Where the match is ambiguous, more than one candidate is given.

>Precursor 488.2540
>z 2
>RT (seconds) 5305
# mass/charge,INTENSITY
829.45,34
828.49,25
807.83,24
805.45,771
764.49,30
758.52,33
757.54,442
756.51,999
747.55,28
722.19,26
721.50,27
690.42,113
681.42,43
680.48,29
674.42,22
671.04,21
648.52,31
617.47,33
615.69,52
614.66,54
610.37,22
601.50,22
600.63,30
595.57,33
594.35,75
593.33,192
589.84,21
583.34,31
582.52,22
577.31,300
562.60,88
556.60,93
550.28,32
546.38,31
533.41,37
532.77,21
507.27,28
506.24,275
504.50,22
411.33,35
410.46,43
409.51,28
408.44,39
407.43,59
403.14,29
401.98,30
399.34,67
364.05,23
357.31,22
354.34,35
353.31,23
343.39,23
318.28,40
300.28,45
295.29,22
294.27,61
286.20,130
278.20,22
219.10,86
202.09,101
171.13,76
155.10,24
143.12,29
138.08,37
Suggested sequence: AVDLAPMMK
Estimated confidence: confident
Mods: none
Elemental formula: C42H74N10O12S2
Calculated mass: 974.4929 Da
Precursor mass error: +0.6 ppm
Backbone bonds with an ion: 6 of 8
Protein's organism: Bdellovibrio bacteriovorus
Observed mass: 974.493 Da
Order not shown by the fragments: A1-V2, P6-M7
Fragment annotation:
805.45,y7
577.31,y5
506.24,y4
286.20,b3
690.42,y6
171.13,b2
399.34,b4
829.45,b8
143.12,a2
680.48,b7-H2O
507.27,y4 isotope
278.20,y2

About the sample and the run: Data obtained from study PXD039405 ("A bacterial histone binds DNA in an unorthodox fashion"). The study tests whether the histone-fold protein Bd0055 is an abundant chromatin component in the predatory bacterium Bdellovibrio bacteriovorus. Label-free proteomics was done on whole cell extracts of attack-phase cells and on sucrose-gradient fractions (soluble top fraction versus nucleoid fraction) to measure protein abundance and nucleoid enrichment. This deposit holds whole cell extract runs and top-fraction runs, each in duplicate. Sample details: organism: Bdellovibrio bacteriovorus; material: cells; extract: sucrose gradient top fraction (soluble cytosolic proteins); method: LTQ Orbitrap Velos, CID, 120 min stepped gradient. Protease for the digest: trypsin. Which fragmentation method? CID. Fragment tolerance: 0.5 m/z.